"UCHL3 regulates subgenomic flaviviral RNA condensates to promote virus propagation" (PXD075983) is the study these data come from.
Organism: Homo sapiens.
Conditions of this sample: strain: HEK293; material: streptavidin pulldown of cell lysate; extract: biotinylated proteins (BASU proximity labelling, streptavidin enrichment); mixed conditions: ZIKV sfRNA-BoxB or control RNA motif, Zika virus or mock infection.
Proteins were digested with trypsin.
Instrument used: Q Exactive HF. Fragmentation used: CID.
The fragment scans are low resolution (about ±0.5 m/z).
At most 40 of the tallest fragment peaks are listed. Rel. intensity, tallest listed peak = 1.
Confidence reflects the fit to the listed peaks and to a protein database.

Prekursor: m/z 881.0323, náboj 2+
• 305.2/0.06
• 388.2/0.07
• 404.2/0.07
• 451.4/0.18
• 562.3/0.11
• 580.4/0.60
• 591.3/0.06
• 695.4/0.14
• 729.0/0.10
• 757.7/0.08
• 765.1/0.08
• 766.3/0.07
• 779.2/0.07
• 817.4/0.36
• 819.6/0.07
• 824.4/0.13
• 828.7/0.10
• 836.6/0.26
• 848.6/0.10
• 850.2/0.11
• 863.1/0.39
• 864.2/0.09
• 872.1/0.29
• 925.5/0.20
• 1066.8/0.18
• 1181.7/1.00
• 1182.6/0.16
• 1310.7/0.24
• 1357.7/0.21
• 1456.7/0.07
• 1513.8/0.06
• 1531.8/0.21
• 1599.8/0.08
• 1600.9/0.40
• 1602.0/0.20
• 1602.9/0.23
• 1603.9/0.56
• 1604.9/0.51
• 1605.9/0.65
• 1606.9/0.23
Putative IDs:
1. [TMTpro]-VK[TMTpro]TEDEK[TMTpro] (99%)
Chemical formula: C59[13C]21H136N12[15N]6O24 | Monoisotopic mass: 1760.0502 Da | Error: -0.1 ppm | Share of listed intensity explained: 45% | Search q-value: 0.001 | Protein match: Histone deacetylase 1 (HDAC1, Q13547) | Location: 443-449 | Species: Homo sapiens | Measured neutral mass: 1760.050 Da
Explained peaks: 404.2: b1+, 451.4: y1+, 562.3: y2-H2O+, 580.4: y2+, 591.3: b5++, 695.4: y3+, 819.6: b2-NH3+, 824.4: y4+, 836.6: b2+, 872.1: prec-H2O++, 925.5: y5+, 1066.8: b4+, 1181.7: b5+, 1182.6: b5+ isotope, 1310.7: b6+, 1357.7: y6+